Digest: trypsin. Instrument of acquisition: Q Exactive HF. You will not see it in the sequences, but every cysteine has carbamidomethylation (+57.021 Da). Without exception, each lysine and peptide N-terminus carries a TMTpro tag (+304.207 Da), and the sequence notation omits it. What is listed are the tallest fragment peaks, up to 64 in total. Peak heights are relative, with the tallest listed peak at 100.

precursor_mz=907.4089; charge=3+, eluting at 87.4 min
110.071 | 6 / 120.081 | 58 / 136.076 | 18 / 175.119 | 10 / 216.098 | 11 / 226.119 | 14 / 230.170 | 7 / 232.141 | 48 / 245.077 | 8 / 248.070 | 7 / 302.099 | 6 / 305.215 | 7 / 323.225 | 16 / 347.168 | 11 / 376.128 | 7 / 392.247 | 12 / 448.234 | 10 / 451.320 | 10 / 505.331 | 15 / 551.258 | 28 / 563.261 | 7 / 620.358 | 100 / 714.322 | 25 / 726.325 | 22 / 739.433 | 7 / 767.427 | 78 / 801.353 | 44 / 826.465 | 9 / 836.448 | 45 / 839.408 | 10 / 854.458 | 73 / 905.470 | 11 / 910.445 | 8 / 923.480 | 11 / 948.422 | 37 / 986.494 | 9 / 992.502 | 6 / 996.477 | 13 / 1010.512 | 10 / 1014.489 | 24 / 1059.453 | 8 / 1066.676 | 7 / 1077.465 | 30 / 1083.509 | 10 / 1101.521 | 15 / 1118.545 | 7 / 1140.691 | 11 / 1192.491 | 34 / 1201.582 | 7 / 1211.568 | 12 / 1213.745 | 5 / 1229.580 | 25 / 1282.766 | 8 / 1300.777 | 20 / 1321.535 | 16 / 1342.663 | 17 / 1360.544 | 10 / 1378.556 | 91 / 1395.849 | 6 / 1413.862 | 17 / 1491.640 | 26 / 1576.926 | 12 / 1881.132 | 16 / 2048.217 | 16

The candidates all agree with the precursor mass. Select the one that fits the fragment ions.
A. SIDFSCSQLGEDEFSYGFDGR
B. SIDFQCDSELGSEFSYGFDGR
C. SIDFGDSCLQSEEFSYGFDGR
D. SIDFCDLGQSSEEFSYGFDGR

Selected: A, SIDFSCSQLGEDEFSYGFDGR. Matched b and y ions stand at 21 for A, 12 for B, 12 for C and 12 for D.

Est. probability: 99%
Fragment annotation: imm(F) 120.081; imm(Y) 136.076; y1 175.119; int(SQ) 216.098; y2 232.141; int(ED) 245.077; int(SC) 248.070; int(GED) 302.099; intact tag 305.215; y3 347.168; int(CSQ) 376.128; b1 392.247; b2 505.331; y5 551.258; b3 620.358; y6 714.322; a4 739.433; b4 767.427; y7 801.353; a5 826.465; b5-H2O 836.448; b5 854.458; y8 948.422; a6 986.494; b6-H2O 996.477; b6 1014.489; y9-H2O 1059.453; y9 1077.465; b7-H2O 1083.509; b7 1101.521; y10 1192.491; a8 1201.582; b8-H2O 1211.568; b8 1229.580; y11 1321.535; b9 1342.663; y12-H2O 1360.544; y12 1378.556; y13 1491.640